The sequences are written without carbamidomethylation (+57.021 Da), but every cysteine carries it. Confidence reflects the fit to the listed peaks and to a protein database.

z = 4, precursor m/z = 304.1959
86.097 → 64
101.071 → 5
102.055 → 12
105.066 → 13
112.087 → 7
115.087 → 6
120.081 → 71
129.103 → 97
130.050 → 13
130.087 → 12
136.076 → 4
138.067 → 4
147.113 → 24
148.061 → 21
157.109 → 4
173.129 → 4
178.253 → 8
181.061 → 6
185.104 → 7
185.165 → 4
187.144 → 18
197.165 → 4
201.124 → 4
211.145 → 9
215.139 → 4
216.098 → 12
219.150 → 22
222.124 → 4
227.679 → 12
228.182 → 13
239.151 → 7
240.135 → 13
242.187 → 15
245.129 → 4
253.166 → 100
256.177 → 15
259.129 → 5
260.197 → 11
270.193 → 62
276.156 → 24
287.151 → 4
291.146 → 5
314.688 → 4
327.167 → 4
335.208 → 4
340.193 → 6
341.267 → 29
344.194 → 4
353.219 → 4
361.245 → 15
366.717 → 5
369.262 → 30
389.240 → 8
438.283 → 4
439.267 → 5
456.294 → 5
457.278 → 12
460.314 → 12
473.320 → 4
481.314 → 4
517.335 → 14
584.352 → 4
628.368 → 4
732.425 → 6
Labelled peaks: 86.097 (L/I immonium), 101.071 (Q immonium), 102.055 (E immonium), 112.087 (R-NH3 immonium), 130.050 (y1-H2O), 148.061 (y1), 173.129 (int LS-CO), 201.124 (int LS), 216.098 (int SQ), 228.182 (int RV-CO), 242.187 (int KL), 253.166 (b2-NH3), 256.177 (int RV), 259.129 (y2-NH3), 270.193 (b2), 276.156 (y2), 314.688 (y5-NH3^2), 341.267 (a3), 344.194 (int SQK), 366.717 (y6^2), 369.262 (b3), 389.240 (y3), 456.294 (int RVLS), 457.278 (int LSQK), 517.335 (y4), 628.368 (y5-NH3), 732.425 (y6)
Best match: LRVLSQKLKE - 99%
Elemental formula: C54H100N16O15 | Theoretical neutral mass: 1212.7554 Da | Explained intensity: 53% | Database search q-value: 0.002 | Protein's organism: Homo sapiens | Neutral mass: 1212.754 Da | Order not shown by the fragments: L1-R2, S5-Q6

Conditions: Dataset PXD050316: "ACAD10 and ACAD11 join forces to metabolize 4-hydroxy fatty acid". Sample organism: Homo sapiens. Sample conditions: material: cell lysate affinity pull-down; extract: anti-HA pull-down. Digestion protease: Glu-C. Acquisition: HCD on Orbitrap Fusion Lumos.